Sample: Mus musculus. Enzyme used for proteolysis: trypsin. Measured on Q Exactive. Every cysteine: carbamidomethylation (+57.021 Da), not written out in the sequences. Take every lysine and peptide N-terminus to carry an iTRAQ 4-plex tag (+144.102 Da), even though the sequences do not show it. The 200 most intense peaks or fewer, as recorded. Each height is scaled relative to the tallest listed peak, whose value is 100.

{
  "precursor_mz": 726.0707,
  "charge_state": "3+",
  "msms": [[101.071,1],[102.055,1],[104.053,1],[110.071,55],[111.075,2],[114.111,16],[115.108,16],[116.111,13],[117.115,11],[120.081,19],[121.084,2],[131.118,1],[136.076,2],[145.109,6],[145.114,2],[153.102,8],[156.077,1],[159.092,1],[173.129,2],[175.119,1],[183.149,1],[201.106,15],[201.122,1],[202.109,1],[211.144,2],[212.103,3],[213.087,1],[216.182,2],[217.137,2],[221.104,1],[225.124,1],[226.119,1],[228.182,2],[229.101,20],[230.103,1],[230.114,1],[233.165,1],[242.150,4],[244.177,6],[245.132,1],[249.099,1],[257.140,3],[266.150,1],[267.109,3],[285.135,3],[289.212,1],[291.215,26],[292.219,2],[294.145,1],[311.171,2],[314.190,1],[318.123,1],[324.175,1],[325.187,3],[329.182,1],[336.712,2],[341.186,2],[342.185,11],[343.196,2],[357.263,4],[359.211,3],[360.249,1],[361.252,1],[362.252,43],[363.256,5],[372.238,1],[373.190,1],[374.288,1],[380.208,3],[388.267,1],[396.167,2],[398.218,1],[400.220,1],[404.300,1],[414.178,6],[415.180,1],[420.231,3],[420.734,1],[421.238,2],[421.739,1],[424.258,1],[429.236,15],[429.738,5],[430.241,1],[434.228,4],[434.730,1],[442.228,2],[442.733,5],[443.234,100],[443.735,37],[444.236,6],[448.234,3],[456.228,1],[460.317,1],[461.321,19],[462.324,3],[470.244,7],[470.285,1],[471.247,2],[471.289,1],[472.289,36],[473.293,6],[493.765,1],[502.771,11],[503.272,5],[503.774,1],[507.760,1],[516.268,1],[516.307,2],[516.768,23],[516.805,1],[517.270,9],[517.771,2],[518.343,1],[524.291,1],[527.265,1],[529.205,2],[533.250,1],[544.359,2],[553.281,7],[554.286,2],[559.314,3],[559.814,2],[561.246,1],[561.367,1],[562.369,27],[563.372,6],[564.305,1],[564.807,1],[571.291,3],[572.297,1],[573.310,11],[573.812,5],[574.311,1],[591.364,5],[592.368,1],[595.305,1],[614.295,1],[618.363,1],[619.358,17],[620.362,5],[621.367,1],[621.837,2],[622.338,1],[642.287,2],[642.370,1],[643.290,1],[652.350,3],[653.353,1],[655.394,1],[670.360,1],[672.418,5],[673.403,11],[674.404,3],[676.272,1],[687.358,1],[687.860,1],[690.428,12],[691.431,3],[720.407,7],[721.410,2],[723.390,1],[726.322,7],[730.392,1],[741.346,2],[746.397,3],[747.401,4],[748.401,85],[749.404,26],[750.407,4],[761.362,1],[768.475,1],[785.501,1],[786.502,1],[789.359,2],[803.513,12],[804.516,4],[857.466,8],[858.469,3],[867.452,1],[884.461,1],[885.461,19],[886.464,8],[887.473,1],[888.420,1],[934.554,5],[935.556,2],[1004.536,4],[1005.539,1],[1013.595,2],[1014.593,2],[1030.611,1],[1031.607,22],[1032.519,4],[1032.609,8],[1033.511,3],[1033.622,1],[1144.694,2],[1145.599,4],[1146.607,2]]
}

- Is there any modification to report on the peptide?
  None.

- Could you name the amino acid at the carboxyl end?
  Lysine, written K.

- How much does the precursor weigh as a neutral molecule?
  (m/z − 1.00728) × 3 = 2175.190 Da.

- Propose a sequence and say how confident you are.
  VLDFEHFLPMLQTVAK 99%

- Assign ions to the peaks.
  imm Q (101.071) | imm E (102.055) | imm M (104.053) | imm H (110.071) | imm H iso1 (111.075) | reporter ion (114.111) | reporter ion (115.108) | reporter ion (116.111) | reporter ion (117.115) | imm F (120.081) | imm F iso1 (121.084) | tag ion (145.109) | int. TV-28 (173.129) | int. LP-28 (183.149) | int. PM-28 (201.106) | int. TV (201.122) | int. PM-28 iso1 (202.109) | int. LP (211.144) | int. QT-18 (212.103) | a1 (216.182) | int. ML-28 (217.137) | int. PM (229.101) | int. PM iso1 (230.103) | int. QT (230.114) | int. LQ (242.150) | b1 (244.177) | int. ML (245.132) | int. EH-18 (249.099) | int. HF-28 (257.140) | int. EH (267.109) | int. HF (285.135) | y1 (291.215) | y1 iso1 (292.219) | int. QTV-18 (311.171) | int. LQT-18 (325.187) | int. QTV (329.182) | y5-18^2+ (336.712) | int. LPM (342.185) | int. LQT (343.196) | b2 (357.263) | y2 (362.252) | y2 iso1 (363.256) | int. MLQ (373.190) | int. FEH-18 (396.167) | int. HFL (398.218) | int. QTVA (400.220) | int. FEH (414.178) | int. FEH iso1 (415.180) | b6-18^2+ (434.228) | b6-18^2+ iso1 (434.730) | b6^2+ (443.234) | b6^2+ iso1 (443.735) | b6^2+ iso2 (444.236) | y3 (461.321) | y3 iso1 (462.324) | int. PMLQ (470.244) | int. PMLQ iso1 (471.247) | b3 (472.289) | b3 iso1 (473.293) | b7-18^2+ (507.760) | y8^2+ (516.307) | b7^2+ (516.768) | y8^2+ iso1 (516.805) | b7^2+ iso1 (517.270) | b7^2+ iso2 (517.771) | int. EHFL (527.265) | int. DFEH (529.205) | y4-18 (544.359) | int. FEHF (561.246) | y4 (562.369) | y4 iso1 (563.372) | b8-18^2+ (564.305) | b8-18^2+ iso1 (564.807) | int. PMLQT (571.291) | int. PMLQT iso1 (572.297) | b8^2+ (573.310) | b8^2+ iso1 (573.812) | b8^2+ iso2 (574.311) | a4 (591.364) | a4 iso1 (592.368) | b4 (619.358) | b4 iso1 (620.362) | b4 iso2 (621.367) | b9^2+ (621.837) | b9^2+ iso1 (622.338) | int. PMLQTV (670.360) | y5-18 (672.418) | y5-17 (673.403) | y5-17 iso1 (674.404) | b10^2+ (687.358) | b10^2+ iso1 (687.860) | y5 (690.428) | y5 iso1 (691.431) | precursor-17^3+ (720.407) | b5-18 (730.392) | b5 (748.401) | b5 iso1 (749.404) | b5 iso2 (750.407) | y6-18 (785.501) | y6-18 iso1 (786.502) | y6 (803.513) | y6 iso1 (804.516) | a6 (857.466) | a6 iso1 (858.469) | b6-18 (867.452) | b6 (885.461) | b6 iso1 (886.464) | b6 iso2 (887.473) | y7 (934.554) | y7 iso1 (935.556) | y8-18 (1013.595) | y8-18 iso1 (1014.593) | y8 (1031.607) | y8 iso1 (1032.609) | y9 (1144.694)

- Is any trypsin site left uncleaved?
  No missed cleavages.

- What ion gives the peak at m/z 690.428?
  The ion observed at m/z 690.428 is y5. It represents the last 5 residues (QTVAK), charge 1+.

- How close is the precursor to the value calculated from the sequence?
  The calculated m/z is 726.0741, so the error is -4.7 ppm.